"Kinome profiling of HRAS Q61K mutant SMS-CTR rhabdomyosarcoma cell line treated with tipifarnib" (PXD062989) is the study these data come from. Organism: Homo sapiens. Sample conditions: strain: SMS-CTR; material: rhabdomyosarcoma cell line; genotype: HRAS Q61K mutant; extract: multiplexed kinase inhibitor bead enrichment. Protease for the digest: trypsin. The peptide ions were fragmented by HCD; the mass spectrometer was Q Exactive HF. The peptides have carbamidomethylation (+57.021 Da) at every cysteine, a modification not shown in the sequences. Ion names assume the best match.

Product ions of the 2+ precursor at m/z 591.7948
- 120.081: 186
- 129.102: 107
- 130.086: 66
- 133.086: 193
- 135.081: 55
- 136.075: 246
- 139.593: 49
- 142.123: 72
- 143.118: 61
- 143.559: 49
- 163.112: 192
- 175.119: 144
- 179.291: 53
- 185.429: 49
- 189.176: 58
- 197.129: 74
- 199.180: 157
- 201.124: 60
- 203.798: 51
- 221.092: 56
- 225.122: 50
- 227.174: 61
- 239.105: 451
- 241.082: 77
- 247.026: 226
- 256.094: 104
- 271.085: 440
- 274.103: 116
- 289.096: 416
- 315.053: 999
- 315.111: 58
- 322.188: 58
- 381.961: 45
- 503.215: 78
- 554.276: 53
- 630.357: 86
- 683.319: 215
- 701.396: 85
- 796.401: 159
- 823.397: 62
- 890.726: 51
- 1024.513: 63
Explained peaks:
- y1, 175.119
- y2, 322.188
- y4, 554.276
- y5, 683.319
- y6, 796.401
- y8, 1024.513
- b3, 274.103
- b3-H2O, 256.094
- imm. F, 120.081
Proposed peptides:
#1 ASDLLETMFR: 0.99
Modified residues: none
Molecular formula: C51H83N13O17S
Calculated mass: 1181.5751 Da
Precursor mass error: -0.0 ppm
Backbone bonds with an ion: 7 of 9
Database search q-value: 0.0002
Precursor neutral mass: 1181.575 Da
Termini: one end was not made by the enzyme